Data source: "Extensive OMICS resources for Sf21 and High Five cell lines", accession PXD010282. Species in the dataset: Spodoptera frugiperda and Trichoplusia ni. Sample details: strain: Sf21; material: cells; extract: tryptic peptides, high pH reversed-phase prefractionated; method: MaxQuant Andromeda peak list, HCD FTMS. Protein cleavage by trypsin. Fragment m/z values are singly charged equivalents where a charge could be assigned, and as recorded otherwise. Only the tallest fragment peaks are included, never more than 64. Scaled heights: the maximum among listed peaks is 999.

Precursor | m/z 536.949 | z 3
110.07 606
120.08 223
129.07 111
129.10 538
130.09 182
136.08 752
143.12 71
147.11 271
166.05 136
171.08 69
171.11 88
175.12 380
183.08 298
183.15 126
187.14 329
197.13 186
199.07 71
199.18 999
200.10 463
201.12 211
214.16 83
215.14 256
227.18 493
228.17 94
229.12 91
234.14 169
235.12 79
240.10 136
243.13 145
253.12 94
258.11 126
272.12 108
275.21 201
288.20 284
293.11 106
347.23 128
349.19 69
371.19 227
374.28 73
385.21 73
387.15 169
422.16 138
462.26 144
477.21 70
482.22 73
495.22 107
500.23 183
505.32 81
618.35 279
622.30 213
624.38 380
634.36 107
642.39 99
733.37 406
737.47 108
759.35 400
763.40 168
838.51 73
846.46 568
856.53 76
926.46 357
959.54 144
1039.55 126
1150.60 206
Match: AQIEQIYEEMVKK (99%)
Modified residues: none; Intensity explained: 29%; Backbone bonds with an ion: 9 of 12; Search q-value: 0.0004; Precursor neutral mass: 1607.825 Da; Order taken from the database: A1-Q2, I3-Q5
What each peak is:
110.07 606 ?
120.08 223 ?
129.07 111 ?
129.10 538 y1-H2O
130.09 182 y1-NH3
136.08 752 Y immonium
143.12 71 ?
147.11 271 y1
166.05 136 ?
171.08 69 ?
171.11 88 ?
175.12 380 ?
183.08 298 b2-NH3
183.15 126 ?
187.14 329 ?
197.13 186 ?
199.07 71 ?
199.18 999 ?
200.10 463 b2
201.12 211 ?
214.16 83 ?
215.14 256 ?
227.18 493 ?
228.17 94 ?
229.12 91 ?
234.14 169 ?
235.12 79 ?
240.10 136 ?
243.13 145 ?
253.12 94 ?
258.11 126 ?
272.12 108 ?
275.21 201 y2
288.20 284 ?
293.11 106 ?
347.23 128 ?
349.19 69 ?
371.19 227 int(QIE)
374.28 73 y3
385.21 73 ?
387.15 169 ?
422.16 138 int(YEE)
462.26 144 ?
477.21 70 ?
482.22 73 ?
495.22 107 ?
500.23 183 ?
505.32 81 y4
618.35 279 ?
622.30 213 ?
624.38 380 ?
634.36 107 y5
642.39 99 ?
733.37 406 ?
737.47 108 ?
759.35 400 ?
763.40 168 y6
838.51 73 ?
846.46 568 ?
856.53 76 ?
926.46 357 y7
959.54 144 ?
1039.55 126 y8
1150.60 206 ?